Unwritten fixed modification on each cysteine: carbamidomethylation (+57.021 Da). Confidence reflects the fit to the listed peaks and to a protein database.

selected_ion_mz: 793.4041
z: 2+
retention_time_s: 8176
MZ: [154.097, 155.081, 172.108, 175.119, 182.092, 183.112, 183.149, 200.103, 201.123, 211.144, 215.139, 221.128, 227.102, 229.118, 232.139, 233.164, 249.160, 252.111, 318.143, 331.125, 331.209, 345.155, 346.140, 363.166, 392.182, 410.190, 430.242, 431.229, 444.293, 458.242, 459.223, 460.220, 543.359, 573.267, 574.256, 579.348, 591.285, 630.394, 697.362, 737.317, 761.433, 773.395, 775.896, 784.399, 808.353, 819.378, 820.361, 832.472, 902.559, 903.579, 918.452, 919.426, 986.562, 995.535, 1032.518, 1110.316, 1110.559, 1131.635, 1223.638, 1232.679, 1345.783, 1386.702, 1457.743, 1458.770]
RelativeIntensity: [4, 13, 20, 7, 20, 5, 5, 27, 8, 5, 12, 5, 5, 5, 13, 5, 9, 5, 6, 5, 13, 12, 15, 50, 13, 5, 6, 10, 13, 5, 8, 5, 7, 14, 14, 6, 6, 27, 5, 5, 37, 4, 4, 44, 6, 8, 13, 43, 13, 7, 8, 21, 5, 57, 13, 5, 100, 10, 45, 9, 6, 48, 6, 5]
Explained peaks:
- y1 +R, 175.119
- y2 +G, 232.139
- y3 +V, 331.209
- y4 +I, 444.293
- y5 +V, 543.359
- y6 +S, 630.394
- y7 +M, 761.433
- y8 +A, 832.472
- y9 +Y, 995.535
- y10 +D, 1110.559
- y11 +I, 1223.638
- y12 +Y, 1386.702
- y13 +A, 1457.743
- b2 +QA, 200.103
- b3 +Y, 363.166
- b2-H2O, 182.092
- b3-H2O, 345.155
- b3-NH3, 346.140
- b4-H2O, 458.242
- b4-NH3, 459.223
- b5-H2O, 573.267
- b5-NH3, 574.256
- b6-NH3, 737.317
- b7-NH3, 808.353
- a2, 172.108
- precursor-H2O²⁺, 784.399
- internal ID-CO, 201.123
- internal ID, 229.118
- internal YID, 392.182
- internal MSVI, 431.229
Top hit: QAYIDYAMSVIVGR
Probability correct: 0.99
Mods: none
Molecular formula: C71H112N18O21S
Theoretical neutral mass: 1584.7970 Da
Matched intensity: 74%
Backbone bonds with an ion: 13 of 13
From protein: Type 2 topoisomerase subunit A (gyrA, O67108)
Position in protein: 18-31
Species: Aquifex aeolicus
Precursor neutral mass: 1584.794 Da
Order not shown by the fragments: none

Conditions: Sample organism: Aquifex aeolicus. The sample: strain: VF5; material: cells; medium: SME mineral medium with H2/CO2 and thiosulfate; time: late exponential phase; extract: soluble fraction. The proteins were cleaved with trypsin. Spectra from Q Exactive, fragmentation method HCD.